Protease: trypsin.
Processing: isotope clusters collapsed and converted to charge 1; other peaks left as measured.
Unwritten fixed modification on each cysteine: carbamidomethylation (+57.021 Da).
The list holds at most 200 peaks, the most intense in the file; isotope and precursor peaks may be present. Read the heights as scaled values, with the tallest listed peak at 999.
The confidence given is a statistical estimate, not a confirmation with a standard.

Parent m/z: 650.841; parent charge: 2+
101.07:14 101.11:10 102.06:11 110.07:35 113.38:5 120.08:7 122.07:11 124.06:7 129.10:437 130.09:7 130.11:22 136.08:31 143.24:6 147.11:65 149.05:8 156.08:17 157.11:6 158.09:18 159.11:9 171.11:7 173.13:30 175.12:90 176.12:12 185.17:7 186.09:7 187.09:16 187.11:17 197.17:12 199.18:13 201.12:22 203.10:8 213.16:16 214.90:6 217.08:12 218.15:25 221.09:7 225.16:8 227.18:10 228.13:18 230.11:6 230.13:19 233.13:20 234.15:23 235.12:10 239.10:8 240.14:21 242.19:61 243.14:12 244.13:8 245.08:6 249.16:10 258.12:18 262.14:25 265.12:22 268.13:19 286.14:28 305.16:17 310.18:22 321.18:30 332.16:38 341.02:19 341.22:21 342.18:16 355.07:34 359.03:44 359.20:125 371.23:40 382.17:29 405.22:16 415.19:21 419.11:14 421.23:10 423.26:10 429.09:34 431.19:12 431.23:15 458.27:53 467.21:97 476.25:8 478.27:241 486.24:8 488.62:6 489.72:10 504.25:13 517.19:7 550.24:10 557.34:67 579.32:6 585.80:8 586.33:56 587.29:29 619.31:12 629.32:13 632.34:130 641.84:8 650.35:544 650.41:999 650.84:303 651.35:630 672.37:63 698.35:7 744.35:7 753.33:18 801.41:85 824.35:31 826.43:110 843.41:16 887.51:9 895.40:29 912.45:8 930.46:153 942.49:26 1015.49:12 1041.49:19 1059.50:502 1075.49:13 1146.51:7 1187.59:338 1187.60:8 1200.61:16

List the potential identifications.
IKEEEDVVPSR
Probability: 0.99

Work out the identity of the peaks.
175.12 is y1 | 359.20 is y3 | 458.27 is y4 | 557.34 is y5 | 672.37 is y6 | 801.41 is y7 | 930.46 is y8 | 1059.50 is y9 | 1187.59 is y10 | 242.19 is b2 | 371.23 is b3 | 629.32 is b5 | 744.35 is b6 | 843.41 is b7 | 157.11 is y1-H2O | 158.09 is y1-NH3 | 342.18 is y3-NH3 | 912.45 is y8-H2O | 1041.49 is y9-H2O | 225.16 is b2-NH3 | 641.84 is p-H2O^2 | 650.84 is p^2 | 217.08 is int. ED-CO | 245.08 is int. ED | 101.11 is K immonium | 102.06 is E immonium | 176.12 is y1 isotope